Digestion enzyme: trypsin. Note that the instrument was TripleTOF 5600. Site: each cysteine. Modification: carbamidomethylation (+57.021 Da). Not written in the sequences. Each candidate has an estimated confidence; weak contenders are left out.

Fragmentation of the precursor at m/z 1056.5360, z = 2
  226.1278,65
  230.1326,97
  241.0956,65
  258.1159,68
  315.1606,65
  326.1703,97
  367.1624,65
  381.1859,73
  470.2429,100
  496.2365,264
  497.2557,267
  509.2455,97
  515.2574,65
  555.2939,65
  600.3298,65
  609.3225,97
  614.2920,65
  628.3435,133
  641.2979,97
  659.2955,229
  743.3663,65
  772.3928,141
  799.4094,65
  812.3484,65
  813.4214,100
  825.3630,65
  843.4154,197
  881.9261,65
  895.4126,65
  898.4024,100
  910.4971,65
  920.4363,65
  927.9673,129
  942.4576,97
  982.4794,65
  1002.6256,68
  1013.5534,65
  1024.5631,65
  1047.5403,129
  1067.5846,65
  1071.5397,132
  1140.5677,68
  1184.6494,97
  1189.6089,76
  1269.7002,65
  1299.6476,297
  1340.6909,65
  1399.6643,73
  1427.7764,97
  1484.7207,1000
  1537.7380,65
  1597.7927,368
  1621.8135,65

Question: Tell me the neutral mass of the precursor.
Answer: Evaluating 2 × (m/z − 1.00728) gives 2111.057 Da.

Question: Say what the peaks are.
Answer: 496.2365 (y4+) | 659.2955 (y5+ +Y) | 772.3928 (y6+ +L) | 843.4154 (y7+ +A) | 1071.5397 (y9+ +EV) | 1299.6476 (y11+ +DI) | 1484.7207 (y13+ +GQ) | 1597.7927 (y14+ +I) | 799.4094 (y14++) | 927.9673 (y17++ +GLS) | 515.2574 (b5+) | 628.3435 (b6+ +I) | 813.4214 (b8+ +GQ) | 1340.6909 (b13+) | 641.2979 (y5-H2O+) | 497.2557 (b5-H2O+) | 230.1326 (a2+) | 1047.5403 (precursor-H2O++)

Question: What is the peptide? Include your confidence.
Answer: WAGLSIGQDIEVALYSFDK
Match confidence: secure

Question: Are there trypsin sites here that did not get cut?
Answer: It has none.